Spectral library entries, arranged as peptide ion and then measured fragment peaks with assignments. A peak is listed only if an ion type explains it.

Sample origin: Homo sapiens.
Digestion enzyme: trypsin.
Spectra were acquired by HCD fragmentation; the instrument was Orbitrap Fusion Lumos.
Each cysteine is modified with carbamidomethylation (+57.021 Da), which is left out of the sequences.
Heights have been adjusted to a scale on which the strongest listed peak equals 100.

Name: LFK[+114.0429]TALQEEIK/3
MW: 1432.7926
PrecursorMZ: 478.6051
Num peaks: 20
147.113 23 y(1)
173.091 11 internal-TA
233.164 52 a(2)
260.196 17 y(2)
261.159 14 b(2)
323.674 15 y(5)^2
380.216 11 y(6)^2
389.238 12 y(3)
415.232 46 internal-K[+114.0429]TA
500.234 13 internal-LQEE
500.273 13 y(4)-H2O
518.281 18 y(4)
587.325 34 y(9)^2
629.313 44 y(5)-NH3
646.339 100 y(5)
660.862 22 y(10)^2
675.381 36 b(5)
759.424 25 y(6)
830.462 18 y(7)
931.511 17 y(8)
Conf.: 99%

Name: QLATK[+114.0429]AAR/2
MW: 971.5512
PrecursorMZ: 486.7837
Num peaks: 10
175.119 16 y(1)
214.154 7 a(2)
242.150 11 b(2)
246.156 7 y(2)
317.193 28 y(3)
366.214 18 y(6)^2
477.777 100 p-H2O^2
559.329 8 y(4)
660.377 14 y(5)
731.415 21 y(6)
Conf.: 99%

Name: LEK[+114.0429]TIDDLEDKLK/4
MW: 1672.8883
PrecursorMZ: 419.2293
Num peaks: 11
147.112 32 y(1)
215.139 43 a(2)
243.134 21 b(2)
252.164 23 y(4)^2
373.226 27 y(6)^2
488.253 100 y(8)^2
503.320 46 y(4)
586.320 23 b(4)
595.319 52 y(10)^2
632.362 46 y(5)
745.450 24 y(6)
Conf.: 99%

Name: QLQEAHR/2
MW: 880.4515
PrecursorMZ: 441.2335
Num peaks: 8
214.155 11 a(2)
225.124 12 b(2)-NH3
312.177 16 y(2)
383.216 15 y(3)
432.227 100 p-H2O^2
432.720 59 p-NH3^2
512.257 12 y(4)
640.316 11 y(5)
Conf.: 98%